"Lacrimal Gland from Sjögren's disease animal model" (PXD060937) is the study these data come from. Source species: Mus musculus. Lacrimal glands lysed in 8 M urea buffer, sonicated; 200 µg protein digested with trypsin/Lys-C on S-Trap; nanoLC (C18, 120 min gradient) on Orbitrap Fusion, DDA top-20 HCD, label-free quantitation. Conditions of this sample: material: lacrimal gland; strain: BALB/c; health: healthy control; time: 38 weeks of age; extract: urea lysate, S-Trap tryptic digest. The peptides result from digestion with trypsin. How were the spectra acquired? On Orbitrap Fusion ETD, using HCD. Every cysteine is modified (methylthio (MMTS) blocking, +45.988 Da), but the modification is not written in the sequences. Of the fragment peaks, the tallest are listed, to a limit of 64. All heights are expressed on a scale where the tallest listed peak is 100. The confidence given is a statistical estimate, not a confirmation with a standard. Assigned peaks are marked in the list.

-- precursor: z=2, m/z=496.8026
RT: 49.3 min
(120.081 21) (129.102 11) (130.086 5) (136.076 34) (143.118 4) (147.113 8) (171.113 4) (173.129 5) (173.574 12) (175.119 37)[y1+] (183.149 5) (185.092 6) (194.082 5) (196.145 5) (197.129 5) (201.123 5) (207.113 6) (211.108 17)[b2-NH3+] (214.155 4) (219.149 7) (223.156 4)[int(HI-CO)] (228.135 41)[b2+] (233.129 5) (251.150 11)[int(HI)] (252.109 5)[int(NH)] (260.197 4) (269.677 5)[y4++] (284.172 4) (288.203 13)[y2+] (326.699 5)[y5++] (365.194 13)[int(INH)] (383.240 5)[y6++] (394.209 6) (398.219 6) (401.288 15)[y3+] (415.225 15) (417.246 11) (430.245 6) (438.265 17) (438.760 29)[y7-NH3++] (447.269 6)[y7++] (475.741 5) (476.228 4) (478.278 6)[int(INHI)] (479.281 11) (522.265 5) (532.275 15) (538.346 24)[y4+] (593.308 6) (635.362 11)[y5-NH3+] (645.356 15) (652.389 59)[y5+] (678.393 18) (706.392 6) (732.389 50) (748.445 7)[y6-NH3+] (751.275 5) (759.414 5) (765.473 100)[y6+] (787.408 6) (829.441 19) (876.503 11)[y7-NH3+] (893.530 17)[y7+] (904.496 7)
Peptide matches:
1) VQINHILR (confidence 0.99)
PTMs: none; Theoretical neutral mass: 991.5927 Da; Precursor mass error: -2.1 ppm; Intensity explained: 52%; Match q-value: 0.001; Observed mass: 991.591 Da; Order not shown by the fragments: none